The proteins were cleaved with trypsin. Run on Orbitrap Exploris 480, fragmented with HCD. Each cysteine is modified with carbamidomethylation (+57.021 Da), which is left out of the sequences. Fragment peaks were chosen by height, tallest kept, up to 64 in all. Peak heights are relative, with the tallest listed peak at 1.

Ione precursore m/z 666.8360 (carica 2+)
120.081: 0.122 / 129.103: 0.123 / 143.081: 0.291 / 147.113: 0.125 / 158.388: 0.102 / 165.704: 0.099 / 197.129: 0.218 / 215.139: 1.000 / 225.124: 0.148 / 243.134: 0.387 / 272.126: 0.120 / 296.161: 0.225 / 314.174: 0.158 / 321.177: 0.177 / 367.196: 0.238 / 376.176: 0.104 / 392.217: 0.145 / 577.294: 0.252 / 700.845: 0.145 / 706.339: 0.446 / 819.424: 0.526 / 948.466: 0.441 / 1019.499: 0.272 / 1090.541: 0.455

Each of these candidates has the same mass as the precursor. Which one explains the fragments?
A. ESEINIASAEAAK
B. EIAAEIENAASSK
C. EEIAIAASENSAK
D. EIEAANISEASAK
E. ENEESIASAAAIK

Which one? B, EIAAEIENAASSK.

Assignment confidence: high
Fragment assignments: 129.103 = y1-H2O, 143.081 = internal AA, 147.113 = y1, 215.139 = a2, 225.124 = b2-H2O, 243.134 = b2, 272.126 = internal AAE, 296.161 = b3-H2O, 314.174 = b3, 321.177 = y3, 367.196 = b4-H2O, 392.217 = y4, 577.294 = y6, 706.339 = y7, 819.424 = y8, 948.466 = y9, 1019.499 = y10, 1090.541 = y11